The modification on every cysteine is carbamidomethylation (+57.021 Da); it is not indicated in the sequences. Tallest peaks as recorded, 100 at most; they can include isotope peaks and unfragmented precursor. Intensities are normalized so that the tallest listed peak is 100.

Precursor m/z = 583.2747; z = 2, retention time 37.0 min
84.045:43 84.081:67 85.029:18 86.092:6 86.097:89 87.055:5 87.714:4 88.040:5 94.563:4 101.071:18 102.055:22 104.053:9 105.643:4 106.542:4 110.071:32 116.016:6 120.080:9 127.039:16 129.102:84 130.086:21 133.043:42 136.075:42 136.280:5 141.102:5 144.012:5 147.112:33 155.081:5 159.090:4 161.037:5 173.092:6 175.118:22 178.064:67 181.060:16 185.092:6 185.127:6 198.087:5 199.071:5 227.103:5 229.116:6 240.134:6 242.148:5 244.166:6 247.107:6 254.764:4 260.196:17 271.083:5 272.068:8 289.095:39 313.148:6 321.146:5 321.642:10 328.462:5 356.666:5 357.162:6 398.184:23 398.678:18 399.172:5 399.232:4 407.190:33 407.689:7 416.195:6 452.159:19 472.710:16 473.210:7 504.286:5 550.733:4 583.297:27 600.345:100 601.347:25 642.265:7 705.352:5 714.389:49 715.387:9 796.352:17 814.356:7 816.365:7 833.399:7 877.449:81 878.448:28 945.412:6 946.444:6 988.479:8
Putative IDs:
- CQYNPSQIR - 98%
Modified residues: only the fixed ones | Monoisotopic mass: 1164.5346 Da | Precursor mass error: +0.2 ppm | Share of listed intensity explained: 45% | Bonds covered: 4 of 8 | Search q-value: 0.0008 | Source protein: LRP5_6 (MEDL_45091, A0A8S3TL55) | Location: 605-613 | Protein's organism: Mytilus edulis | Precursor neutral mass: 1164.535 Da | Order not fixed by the main ion series: C1-Q2, P5-I8
Peaks accounted for:
175.118: y1+
600.345: y5+
714.389: y6+
877.449: y7+
289.095: b2+
452.159: b3+
399.232: y3-NH3+
988.479: y8-NH3+
271.083: b2-H2O+
272.068: b2-NH3+
133.043: a1+
313.148: PSQ internal
84.045: Q-NH3 immonium
86.097: L/I immonium
87.055: N immonium
101.071: Q immonium
136.075: Y immonium
601.347: y5+ 13C
715.387: y6+ 13C
878.448: y7+ 13C

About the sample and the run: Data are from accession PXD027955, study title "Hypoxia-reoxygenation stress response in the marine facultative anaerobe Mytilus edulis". Sampled organism(s): Mytilus edulis. Sample conditions: material: digestive gland mitochondria; extract: phosphoprotein enrichment; treatment: hypoxia-reoxygenation (10 min anoxia, 15 min reoxygenation). The digesting enzyme was trypsin. Recorded on Q Exactive.